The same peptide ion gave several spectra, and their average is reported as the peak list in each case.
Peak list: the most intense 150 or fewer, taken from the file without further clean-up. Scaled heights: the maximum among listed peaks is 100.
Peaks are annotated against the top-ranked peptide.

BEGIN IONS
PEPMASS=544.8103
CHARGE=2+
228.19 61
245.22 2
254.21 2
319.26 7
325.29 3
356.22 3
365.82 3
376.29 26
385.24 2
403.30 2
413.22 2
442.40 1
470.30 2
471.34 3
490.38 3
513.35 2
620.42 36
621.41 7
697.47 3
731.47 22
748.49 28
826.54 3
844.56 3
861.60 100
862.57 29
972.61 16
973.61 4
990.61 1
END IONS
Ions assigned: [(319.26, "y3 +TAK"), (376.29, "y4 +G"), (245.22, "y5++ +L"), (620.42, "y6 +M"), (748.49, "y7 +Q"), (861.60, "y8 +L"), (228.19, "b2 +VQ"), (471.34, "y5-H2O"), (731.47, "y7-NH3"), (365.82, "y7-H2O++"), (844.56, "y8-NH3"), (972.61, "y9-NH3"), (621.41, "y6 13C"), (862.57, "y8 13C"), (973.61, "y9-NH3 13C")]
Peptide call: VQLQMLGTAK
Confidence: 99%
Modified residues: none | Explained intensity: 93% | Cleavages seen: 6 of 9 | Residues whose order the peaks leave open: V1-Q2, T8-K10

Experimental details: Biological source: Zea mays. Note that fragmentation was by HCD. MS2 resolution: low (0.5 m/z tolerance).